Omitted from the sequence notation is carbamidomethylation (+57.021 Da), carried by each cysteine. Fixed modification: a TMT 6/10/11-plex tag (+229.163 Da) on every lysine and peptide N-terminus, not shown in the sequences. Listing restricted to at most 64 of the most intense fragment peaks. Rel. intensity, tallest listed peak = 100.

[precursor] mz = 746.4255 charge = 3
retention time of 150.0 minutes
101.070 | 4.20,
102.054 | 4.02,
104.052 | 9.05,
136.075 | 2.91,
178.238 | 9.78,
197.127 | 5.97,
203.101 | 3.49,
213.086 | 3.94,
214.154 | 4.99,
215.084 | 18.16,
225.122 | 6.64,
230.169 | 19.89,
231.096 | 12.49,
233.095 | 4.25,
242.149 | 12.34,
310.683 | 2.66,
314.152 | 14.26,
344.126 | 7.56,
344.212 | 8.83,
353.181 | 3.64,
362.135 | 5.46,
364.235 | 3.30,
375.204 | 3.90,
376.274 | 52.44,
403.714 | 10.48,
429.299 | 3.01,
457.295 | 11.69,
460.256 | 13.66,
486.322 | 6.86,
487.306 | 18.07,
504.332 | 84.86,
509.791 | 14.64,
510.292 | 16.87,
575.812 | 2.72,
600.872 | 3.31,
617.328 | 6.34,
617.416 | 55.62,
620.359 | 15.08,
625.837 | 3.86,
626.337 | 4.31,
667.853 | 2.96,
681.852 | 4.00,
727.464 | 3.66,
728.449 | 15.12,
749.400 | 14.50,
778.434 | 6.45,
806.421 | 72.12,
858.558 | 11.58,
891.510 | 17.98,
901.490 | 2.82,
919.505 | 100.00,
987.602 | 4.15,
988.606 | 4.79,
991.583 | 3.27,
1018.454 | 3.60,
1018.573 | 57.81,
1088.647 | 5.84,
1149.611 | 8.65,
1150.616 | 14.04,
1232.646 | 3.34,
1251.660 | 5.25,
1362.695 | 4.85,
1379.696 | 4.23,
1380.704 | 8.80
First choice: NLYEGLVMTELQIQK (very strong, 99%)
Modifications: only the fixed ones
Elemental formula: C95[13C]8H171N21[15N]2O29S
Theoretical neutral mass: 2236.2543 Da
Error: +0.2 ppm
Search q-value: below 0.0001
Organism: Felis catus
Precursor neutral mass: 2236.255 Da
Fragment annotation: 376.27 is y1; 504.33 is y2; 617.42 is y3; 858.56 is y5; 987.60 is y6; 1088.65 is y7; 344.21 is b1; 457.30 is b2; 620.36 is b3; 749.40 is b4; 806.42 is b5; 919.51 is b6; 1018.57 is b7; 1149.61 is b8; 1379.70 is b10; 486.32 is y2-H2O; 487.31 is y2-NH3; 727.46 is y4-H2O; 728.45 is y4-NH3; 901.49 is b6-H2O; 1232.65 is b9-H2O; 429.30 is a2; 891.51 is a6; 203.10 is int. TE-CO; 213.09 is int. TE-H2O; 214.15 is int. LQ-CO; 215.08 is int. MT-H2O; 231.10 is int. TE; 233.10 is int. MT; 242.15 is int. LQ; 344.13 is int. MTE-H2O; 362.14 is int. MTE; 101.07 is imm(Q); 102.05 is imm(E); 104.05 is imm(M); 136.08 is imm(Y); 230.17 is cleaved tag; 988.61 is y6 isotope

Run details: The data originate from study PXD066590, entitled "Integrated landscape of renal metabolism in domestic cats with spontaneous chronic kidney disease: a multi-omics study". The material is from Felis catus. Sample details: material: kidney cortex. Digested with trypsin. Acquisition was done on Orbitrap Fusion Lumos.